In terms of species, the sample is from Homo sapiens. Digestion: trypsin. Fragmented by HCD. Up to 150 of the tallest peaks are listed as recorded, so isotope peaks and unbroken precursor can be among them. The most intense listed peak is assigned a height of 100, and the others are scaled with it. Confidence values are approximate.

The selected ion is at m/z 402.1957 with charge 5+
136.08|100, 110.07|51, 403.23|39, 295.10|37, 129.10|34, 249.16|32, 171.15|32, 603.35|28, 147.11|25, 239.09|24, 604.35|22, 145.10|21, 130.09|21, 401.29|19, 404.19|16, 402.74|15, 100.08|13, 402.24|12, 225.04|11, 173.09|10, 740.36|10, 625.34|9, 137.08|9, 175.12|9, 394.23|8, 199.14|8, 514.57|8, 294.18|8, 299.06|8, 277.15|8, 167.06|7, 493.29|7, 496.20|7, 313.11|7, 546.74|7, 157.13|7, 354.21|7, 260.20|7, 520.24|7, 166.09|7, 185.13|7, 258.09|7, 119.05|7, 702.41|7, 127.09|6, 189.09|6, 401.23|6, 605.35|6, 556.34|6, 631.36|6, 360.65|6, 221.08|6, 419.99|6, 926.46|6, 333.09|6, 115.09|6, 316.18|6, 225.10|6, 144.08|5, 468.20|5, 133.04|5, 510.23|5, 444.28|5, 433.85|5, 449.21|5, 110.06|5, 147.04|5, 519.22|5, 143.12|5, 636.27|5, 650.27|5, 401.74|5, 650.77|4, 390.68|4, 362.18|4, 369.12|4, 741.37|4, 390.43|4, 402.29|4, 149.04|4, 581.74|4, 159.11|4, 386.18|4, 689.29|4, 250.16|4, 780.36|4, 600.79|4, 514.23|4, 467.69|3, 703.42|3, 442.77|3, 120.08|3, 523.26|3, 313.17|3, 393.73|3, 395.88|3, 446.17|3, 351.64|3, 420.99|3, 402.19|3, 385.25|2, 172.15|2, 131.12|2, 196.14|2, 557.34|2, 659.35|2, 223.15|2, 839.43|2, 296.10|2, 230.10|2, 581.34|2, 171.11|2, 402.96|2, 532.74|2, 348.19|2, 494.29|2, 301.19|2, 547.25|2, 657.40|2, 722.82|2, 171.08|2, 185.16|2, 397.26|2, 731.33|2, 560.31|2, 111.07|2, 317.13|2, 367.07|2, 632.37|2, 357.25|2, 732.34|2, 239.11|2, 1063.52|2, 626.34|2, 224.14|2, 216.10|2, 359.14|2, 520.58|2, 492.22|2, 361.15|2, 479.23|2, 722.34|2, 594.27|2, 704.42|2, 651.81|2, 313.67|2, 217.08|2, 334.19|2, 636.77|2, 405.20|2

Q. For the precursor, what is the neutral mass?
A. Computed: 2005.942 Da. Method: (m/z − 1.00728) × 5.

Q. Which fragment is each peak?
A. 136.08 imm Y, 110.07 imm H, 129.10 y1-H2O, 249.16 a2, 147.11 y1, 130.09 y1-NH3, 740.36 y7, 625.34 y6, 137.08 imm Y M+1, 277.15 b2, 496.20 int PC(cam)TH, 260.20 y2, 520.24 y14 3+, 926.46 y9, 133.04 imm C(cam), 741.37 y7 M+1, 250.16 a2 M+1, 600.79 y11 2+, 523.26 y10-H2O 2+, 313.17 y6 2+, 402.19 precursor 5+, 839.43 y8, 348.19 b3, 722.82 y13-NH3 2+, 397.26 y3, 731.33 y13 2+, 111.07 imm H M+1, 1063.52 y10, 626.34 y6 M+1, 359.14 int TPC(cam), 520.58 y14 3+ M+1, 313.67 y6 2+ M+1

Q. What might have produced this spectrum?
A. {"YLATPC(cam)THHSVN(deam)GGNHIK": "99%"}

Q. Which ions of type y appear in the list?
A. y1, y2, y3, y6, y7, y8, y9, y10, y11, y13 and y14.

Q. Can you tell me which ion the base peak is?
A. The ion imm Y accounts for m/z 136.08: the immonium ion of tyrosine.

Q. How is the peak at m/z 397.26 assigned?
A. That peak, m/z 397.26, is y3: the last 3 residues (HIK), charge 1+.